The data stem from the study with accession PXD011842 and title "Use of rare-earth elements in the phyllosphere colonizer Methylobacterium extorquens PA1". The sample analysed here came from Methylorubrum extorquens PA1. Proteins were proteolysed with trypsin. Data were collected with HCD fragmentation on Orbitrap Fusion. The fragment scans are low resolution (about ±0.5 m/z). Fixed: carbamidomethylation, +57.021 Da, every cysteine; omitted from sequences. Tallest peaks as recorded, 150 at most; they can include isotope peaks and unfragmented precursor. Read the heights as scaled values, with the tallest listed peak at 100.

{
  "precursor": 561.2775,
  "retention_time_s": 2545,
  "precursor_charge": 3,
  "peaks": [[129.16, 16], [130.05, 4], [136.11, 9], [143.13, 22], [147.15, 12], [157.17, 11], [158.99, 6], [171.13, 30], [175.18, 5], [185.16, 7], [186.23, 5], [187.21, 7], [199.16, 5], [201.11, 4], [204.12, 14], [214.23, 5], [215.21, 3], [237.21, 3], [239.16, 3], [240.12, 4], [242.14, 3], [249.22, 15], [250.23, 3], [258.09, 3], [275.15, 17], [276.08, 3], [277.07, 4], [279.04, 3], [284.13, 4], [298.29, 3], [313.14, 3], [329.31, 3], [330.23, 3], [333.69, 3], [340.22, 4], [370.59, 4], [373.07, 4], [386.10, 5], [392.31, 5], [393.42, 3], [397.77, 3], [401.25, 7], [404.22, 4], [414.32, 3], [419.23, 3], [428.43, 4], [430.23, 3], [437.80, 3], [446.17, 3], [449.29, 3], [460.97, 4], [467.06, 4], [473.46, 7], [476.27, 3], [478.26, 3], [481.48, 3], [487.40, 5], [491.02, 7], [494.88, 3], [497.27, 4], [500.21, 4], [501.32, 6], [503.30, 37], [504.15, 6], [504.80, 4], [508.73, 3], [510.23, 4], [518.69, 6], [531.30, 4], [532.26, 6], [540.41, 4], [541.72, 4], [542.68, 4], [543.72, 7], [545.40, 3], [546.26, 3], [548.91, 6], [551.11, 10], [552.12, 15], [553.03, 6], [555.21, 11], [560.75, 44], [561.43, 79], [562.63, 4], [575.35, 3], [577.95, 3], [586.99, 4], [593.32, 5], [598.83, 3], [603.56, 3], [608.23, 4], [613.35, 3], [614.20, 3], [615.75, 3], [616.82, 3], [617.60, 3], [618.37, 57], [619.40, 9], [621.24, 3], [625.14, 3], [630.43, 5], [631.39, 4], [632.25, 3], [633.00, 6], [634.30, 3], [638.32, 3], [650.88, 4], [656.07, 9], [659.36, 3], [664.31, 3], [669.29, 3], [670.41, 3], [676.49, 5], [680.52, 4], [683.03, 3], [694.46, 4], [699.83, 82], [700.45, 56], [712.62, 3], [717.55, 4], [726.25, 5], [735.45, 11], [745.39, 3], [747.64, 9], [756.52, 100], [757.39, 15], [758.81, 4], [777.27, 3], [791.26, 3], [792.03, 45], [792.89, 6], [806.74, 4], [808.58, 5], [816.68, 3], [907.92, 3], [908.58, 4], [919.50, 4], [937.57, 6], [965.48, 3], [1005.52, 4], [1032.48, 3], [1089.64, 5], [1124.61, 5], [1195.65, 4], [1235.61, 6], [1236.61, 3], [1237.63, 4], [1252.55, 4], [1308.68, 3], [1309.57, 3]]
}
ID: VAIYDDNRPFSEAGK [very high]
Elemental formula: C74H112N20O25
Calculated monoisotopic mass: 1680.8107 Da
Share of listed intensity explained: 42%
Backbone bonds with an ion: 11 of 14
Precursor neutral mass: 1680.811 Da
Peak identities: 129.16 y1-H2O+, 136.11 Imm-Y, 143.13 a2+, 147.15 y1+, 171.13 b2+, 204.12 y2+, 275.15 y3+, 284.13 b3+, 404.22 y4+, 503.30 y9++, 552.12 y10-H2O++ or y10-NH3++, 555.21 parent-H2O+++, 618.37 y11++, 638.32 y6+, 659.36 b6-H2O+, 699.83 y12++, 735.45 y7+, 747.64 y13-H2O++, 756.52 y13++, 792.03 y14++, 1005.52 y9+, 1235.61 y11+, 1236.61 y11+ M+1